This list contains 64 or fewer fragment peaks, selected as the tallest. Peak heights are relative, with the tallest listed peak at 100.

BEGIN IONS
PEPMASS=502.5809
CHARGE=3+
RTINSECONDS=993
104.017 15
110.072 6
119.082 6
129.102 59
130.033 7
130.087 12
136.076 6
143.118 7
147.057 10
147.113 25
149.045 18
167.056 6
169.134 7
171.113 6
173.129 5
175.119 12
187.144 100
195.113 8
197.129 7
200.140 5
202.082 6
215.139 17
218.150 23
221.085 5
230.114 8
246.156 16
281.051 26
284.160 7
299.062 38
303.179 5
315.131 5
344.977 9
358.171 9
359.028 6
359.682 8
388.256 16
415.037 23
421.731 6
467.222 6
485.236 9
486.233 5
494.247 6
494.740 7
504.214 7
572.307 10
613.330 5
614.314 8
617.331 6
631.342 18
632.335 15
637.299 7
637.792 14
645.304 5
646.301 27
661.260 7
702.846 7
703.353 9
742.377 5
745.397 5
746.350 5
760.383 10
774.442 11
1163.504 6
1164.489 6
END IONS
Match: TLKNDC(pam)EENGLAK
Estimated probability: 0.90
Mods: propionamide on C6
Molecular formula: C61H104N18O24S
Theoretical neutral mass: 1504.7192 Da
Intensity explained: 53%
Cleavages seen: 9 of 12
Protein match: 17S U2 SnRNP complex component HTATSF1 (HTATSF1, O43719)
Location: 507-519
Organism: Homo sapiens
Measured neutral mass: 1504.721 Da
Order not fixed by the main ion series: N4-D5, E8-N9, G10-L11
Matched peaks: 129.102 -> y1-H2O, 130.087 -> y1-NH3, 143.118 -> int. GL-CO, 147.113 -> y1, 171.113 -> int. GL, 187.144 -> a2, 197.129 -> b2-H2O, 200.140 -> y2-H2O, 215.139 -> b2, 218.150 -> y2, 358.171 -> int. KND, 388.256 -> y4, 572.307 -> b5, 613.330 -> y6-H2O, 614.314 -> y6-NH3, 631.342 -> y6, 637.299 -> y11-H2O++, 637.792 -> y11-NH3++, 646.301 -> y11++, 702.846 -> y12++, 703.353 -> y12++ isotope, 742.377 -> y7-H2O, 746.350 -> b6, 760.383 -> y7, 1163.504 -> y10

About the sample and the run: The analysed material came from Homo sapiens. Recorded for this sample: treatment: bait: biotinylated LINC00955 RNA probe. Protein cleavage by trypsin. Instrument: Q Exactive HF; fragmentation: HCD.